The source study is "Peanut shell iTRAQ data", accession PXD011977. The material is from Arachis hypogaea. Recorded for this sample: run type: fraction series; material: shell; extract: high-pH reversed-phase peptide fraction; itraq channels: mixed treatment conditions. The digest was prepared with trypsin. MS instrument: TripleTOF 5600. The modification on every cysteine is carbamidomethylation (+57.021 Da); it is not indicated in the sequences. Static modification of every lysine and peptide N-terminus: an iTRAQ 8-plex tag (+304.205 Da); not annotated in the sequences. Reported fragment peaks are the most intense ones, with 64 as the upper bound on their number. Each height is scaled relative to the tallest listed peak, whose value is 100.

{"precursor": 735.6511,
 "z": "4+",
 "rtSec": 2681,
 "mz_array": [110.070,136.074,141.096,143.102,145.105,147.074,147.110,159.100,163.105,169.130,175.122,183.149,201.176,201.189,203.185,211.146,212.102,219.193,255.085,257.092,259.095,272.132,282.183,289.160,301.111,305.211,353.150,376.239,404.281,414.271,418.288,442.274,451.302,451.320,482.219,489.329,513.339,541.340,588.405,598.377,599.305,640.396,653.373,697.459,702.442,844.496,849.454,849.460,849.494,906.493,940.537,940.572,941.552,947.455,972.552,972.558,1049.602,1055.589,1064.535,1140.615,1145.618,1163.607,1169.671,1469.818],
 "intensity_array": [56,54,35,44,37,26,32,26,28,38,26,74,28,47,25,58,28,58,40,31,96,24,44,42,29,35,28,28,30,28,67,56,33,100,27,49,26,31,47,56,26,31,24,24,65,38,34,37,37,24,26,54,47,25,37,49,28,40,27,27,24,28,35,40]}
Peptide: HVVFGQVIDGM[+15.9949]DVVKTLESLE
Match confidence: possible
Observed mass: 2938.575 Da
Peak labels: 110.07 = H immonium; 442.27 = b1; 972.56 = b6; 844.50 = b5; 305.21 = cleaved tag; 541.34 = b2; 414.27 = a1; 513.34 = a2